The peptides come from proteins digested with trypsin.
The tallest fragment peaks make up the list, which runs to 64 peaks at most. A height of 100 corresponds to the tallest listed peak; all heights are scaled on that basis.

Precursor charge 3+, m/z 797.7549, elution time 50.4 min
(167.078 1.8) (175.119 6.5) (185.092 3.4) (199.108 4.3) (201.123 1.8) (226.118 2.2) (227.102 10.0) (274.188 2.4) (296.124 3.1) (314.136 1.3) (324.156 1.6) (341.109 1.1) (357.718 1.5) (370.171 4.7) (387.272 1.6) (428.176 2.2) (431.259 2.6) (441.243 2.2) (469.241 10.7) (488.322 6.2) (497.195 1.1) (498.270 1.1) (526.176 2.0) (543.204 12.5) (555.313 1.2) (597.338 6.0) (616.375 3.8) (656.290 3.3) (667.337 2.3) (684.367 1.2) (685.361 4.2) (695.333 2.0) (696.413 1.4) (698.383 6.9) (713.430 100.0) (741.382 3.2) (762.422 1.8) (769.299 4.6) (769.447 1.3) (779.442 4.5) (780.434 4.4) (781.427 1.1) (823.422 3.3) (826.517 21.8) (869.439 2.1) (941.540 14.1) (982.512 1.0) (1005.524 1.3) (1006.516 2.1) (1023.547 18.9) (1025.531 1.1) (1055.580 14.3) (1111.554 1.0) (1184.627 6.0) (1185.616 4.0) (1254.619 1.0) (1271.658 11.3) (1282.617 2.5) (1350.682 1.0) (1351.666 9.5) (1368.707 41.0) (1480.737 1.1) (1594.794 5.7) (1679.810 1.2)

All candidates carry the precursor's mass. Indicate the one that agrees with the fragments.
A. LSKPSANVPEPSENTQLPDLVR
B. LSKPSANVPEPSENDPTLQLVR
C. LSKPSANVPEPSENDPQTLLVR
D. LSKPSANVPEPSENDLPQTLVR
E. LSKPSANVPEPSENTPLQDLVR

D fits best. b and y ions matched in the spectrum: 13 for A, 13 for B, 13 for C, 16 for D and 12 for E.

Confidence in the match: 99%
Peak assignments: [(175.119, "y1"), (185.092, "int(PS)"), (199.108, "int(PE-CO)"), (201.123, "b2"), (226.118, "int(PQ)"), (227.102, "int(PE)"), (274.188, "y2"), (296.124, "int(EPS-H2O)"), (314.136, "int(EPS)"), (324.156, "int(PEP)"), (370.171, "int(PSAN)"), (387.272, "y3"), (428.176, "int(PSEN)"), (469.241, "int(PSANV)"), (488.322, "y4"), (543.204, "int(PSEND)"), (616.375, "y5"), (656.290, "int(PSENDL)"), (698.383, "b7"), (713.430, "y6"), (779.442, "b8-H2O"), (826.517, "y7"), (941.540, "y8"), (1006.516, "b10-NH3"), (1023.547, "b10"), (1055.580, "y9"), (1184.627, "y10"), (1271.658, "y11"), (1368.707, "y12"), (1480.737, "y13-NH3"), (1594.794, "y14")]